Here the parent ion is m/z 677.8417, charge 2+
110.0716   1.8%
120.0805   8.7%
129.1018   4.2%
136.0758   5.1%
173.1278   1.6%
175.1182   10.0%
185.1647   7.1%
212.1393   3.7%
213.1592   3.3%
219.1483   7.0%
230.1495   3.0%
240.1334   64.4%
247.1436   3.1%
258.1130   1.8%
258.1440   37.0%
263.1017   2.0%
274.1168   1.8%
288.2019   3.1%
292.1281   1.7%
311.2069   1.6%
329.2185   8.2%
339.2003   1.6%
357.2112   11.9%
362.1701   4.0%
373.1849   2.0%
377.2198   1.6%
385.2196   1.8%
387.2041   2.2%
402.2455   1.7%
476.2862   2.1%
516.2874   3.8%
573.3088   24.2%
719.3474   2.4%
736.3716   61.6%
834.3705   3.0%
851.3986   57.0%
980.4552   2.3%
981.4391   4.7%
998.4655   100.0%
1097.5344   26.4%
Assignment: GSIVFDYGNNIR (confident)
PTMs: none
Molecular formula: C60H91N17O19
Precursor error: +0.8 ppm
Matched intensity: 95%
Bond coverage: 9 of 11
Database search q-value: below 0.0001
From protein: Urocanate hydratase (hutU, A0ABM5M2R1)
Position in protein: 313-324
Identified fragments:
110.0716   1.8% (?)
120.0805   8.7% (F immonium)
129.1018   4.2% (?)
136.0758   5.1% (Y immonium)
173.1278   1.6% (?)
175.1182   10.0% (y1+)
185.1647   7.1% (int IV-CO)
212.1393   3.7% (?)
213.1592   3.3% (int IV)
219.1483   7.0% (int VF-CO)
230.1495   3.0% (a3+)
240.1334   64.4% (b3-H2O+)
247.1436   3.1% (int VF)
258.1130   1.8% (?)
258.1440   37.0% (b3+)
263.1017   2.0% (int FD)
274.1168   1.8% (?)
288.2019   3.1% (y2+)
292.1281   1.7% (?)
311.2069   1.6% (?)
329.2185   8.2% (a4+)
339.2003   1.6% (b4-H2O+)
357.2112   11.9% (b4+)
362.1701   4.0% (int VFD)
373.1849   2.0% (?)
377.2198   1.6% (?)
385.2196   1.8% (y3-NH3+)
387.2041   2.2% (?)
402.2455   1.7% (y3+)
476.2862   2.1% (?)
516.2874   3.8% (y4+)
573.3088   24.2% (y5+)
719.3474   2.4% (y6-NH3+)
736.3716   61.6% (y6+)
834.3705   3.0% (y7-NH3+)
851.3986   57.0% (y7+)
980.4552   2.3% (y8-H2O+)
981.4391   4.7% (y8-NH3+)
998.4655   100.0% (y8+)
1097.5344   26.4% (y9+)

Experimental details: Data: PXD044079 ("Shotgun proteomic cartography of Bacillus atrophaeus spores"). The material is from Bacillus atrophaeus ATCC 9372. The sample: strain: ATCC 9372; material: spores; extract: SDS-PAGE single band, trypsin digest. Digestion of the proteins employed trypsin. Instrument: Q Exactive HF.